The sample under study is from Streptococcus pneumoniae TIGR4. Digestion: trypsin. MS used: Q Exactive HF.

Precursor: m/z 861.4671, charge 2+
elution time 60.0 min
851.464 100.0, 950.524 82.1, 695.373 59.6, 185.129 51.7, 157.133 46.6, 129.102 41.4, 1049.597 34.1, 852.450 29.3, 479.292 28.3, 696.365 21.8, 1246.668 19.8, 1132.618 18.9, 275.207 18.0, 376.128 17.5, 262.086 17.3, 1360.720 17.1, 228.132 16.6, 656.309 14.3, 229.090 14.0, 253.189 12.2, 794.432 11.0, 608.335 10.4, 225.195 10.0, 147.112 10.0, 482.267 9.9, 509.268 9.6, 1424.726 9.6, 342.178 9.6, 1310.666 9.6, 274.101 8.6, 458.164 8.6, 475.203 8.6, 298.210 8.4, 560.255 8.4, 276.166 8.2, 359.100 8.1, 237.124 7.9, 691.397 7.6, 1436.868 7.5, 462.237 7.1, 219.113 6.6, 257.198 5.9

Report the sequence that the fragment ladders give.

A precursor at m/z 861.4671 with charge 2+ means a neutral mass of 1720.920 Da.

y ladder from the C-terminus, baseline water + proton = 19.018:
y1 147.112: +128.094 = K
y2 275.207: +128.095 = K
y4 479.292: +204.085 = a gap (could be F + G, in either order)
y5 608.335: +129.043 = E
y6 695.373: +87.038 = S
y7 794.432: +99.059 = V
y8 851.464: +57.032 = G
y9 950.524: +99.060 = V
y10 1049.597: +99.073 = V
y12 1310.666: +261.069 = a gap (could be C(+57.02) + T, or M(+15.99) + N, in either order)
y13 1424.726: +114.060 = N
Intact peptide (MH+) less the final y ion: 297.20 = an unassigned stretch

b ions: N-terminus first, starting mass one proton (1.007):
b2 185.129: +184.122 = a gap (could be A + L/I, in either order)
b3 298.210: +113.081 = L/I

That gives (184.122 Da)LN(261.069 Da)VVGVSE(204.085 Da)KK; these steps do not settle the rest. L = Leu or Ile.

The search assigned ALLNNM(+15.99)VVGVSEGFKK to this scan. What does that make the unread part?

184.122 Da is AL, whose residues add up to 184.121.
261.069 Da is NM(+15.99), whose residues add up to 261.078.
204.085 Da is GF, whose residues add up to 204.090.
Peptide mass: 1720.918 Da (calculated).

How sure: 99%
Explained peaks:
| m/z | ion |
|---|---|
| 129.10 | y1-H2O |
| 147.11 | y1 |
| 157.13 | a2 |
| 185.13 | b2 |
| 228.13 | internal LN |
| 229.09 | internal NN |
| 257.20 | y2-H2O |
| 262.09 | internal NM(+15.99) |
| 274.10 | internal SEG |
| 275.21 | y2 |
| 276.17 | internal FK |
| 298.21 | b3 |
| 376.13 | internal NNM(+15.99) |
| 479.29 | y4 |
| 509.27 | b5-NH3 |
| 608.34 | y5 |
| 656.31 | b6-NH3 |
| 695.37 | y6 |
| 794.43 | y7 |
| 851.46 | y8 |
| 852.45 | p-H2O++ |
| 950.52 | y9 |
| 1049.60 | y10 |
| 1246.67 | y12-CH4SO |
| 1310.67 | y12 |
| 1360.72 | y13-CH4SO |
| 1424.73 | y13 |